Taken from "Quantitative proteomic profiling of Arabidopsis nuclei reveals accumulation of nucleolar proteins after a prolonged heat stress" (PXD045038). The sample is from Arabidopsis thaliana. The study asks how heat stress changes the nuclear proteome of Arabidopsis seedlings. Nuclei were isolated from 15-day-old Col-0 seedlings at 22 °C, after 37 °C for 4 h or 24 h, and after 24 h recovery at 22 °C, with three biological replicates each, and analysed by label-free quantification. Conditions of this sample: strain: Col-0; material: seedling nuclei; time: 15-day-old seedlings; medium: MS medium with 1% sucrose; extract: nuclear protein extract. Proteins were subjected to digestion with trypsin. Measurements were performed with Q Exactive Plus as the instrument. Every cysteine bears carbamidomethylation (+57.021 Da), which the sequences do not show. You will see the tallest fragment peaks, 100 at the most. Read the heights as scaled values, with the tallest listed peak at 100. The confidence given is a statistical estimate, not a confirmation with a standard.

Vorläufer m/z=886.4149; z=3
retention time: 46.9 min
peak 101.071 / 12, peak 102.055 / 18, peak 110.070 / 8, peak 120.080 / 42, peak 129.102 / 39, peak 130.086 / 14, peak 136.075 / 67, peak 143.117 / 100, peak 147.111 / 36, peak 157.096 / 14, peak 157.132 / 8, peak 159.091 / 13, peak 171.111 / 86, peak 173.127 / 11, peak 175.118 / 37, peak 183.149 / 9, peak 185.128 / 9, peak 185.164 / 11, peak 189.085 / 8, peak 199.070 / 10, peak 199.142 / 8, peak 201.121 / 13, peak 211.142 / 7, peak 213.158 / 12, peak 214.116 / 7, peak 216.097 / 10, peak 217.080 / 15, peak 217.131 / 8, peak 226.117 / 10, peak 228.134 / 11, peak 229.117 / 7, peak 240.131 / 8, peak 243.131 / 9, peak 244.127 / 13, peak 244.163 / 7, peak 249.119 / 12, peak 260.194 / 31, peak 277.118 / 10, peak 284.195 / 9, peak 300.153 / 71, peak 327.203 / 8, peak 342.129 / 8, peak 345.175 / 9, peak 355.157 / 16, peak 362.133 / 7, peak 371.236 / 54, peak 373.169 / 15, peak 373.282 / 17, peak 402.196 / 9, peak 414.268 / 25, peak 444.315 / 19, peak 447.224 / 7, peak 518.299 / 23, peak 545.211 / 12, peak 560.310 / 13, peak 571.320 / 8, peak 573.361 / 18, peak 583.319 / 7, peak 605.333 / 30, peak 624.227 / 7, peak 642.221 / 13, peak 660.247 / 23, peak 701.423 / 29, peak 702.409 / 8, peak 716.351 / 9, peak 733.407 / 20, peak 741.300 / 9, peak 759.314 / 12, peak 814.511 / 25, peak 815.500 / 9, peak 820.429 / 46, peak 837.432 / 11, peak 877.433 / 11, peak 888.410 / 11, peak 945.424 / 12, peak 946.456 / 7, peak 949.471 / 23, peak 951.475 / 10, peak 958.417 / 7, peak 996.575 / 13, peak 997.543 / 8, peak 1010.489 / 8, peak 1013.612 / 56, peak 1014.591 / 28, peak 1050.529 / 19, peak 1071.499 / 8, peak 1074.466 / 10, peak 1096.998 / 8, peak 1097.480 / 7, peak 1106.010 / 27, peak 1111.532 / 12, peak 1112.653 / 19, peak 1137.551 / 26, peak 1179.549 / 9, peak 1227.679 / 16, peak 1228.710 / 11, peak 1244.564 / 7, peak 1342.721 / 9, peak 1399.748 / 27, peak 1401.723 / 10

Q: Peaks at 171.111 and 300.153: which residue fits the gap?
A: The residue mass of glutamate (E) is 129.043, which matches the gap of 129.042.

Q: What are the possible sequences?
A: GIEFPFEKVDNDESTESQSFPVR (prob. 99%)

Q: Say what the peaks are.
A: 101.071 is imm. Q, 102.055 is imm. E, 120.080 is imm. F, 143.117 is a2, 171.111 is b2, 175.118 is y1, 300.153 is b3, 371.236 is y3, 447.224 is b4, 518.299 is y4, 605.333 is y5, 733.407 is y6, 820.429 is y7, 949.471 is y8, 1050.529 is y9, 1096.998 is y19-H2O²⁺, 1097.480 is y19-NH3²⁺, 1106.010 is y19²⁺, 1137.551 is y10, 1179.549 is y20²⁺
Probably mixed in: VGSEGDDVQALQEALLK (2+, m/z 886.46): 147.111 is y1, 157.096 is b2, 244.127 is b3, 260.194 is y2, 373.169 is b4, 373.282 is y3, 444.315 is y4, 573.361 is y5, 660.247 is b7, 759.314 is b8, 1071.499 is b11, 1342.721 is y12, 1399.748 is y13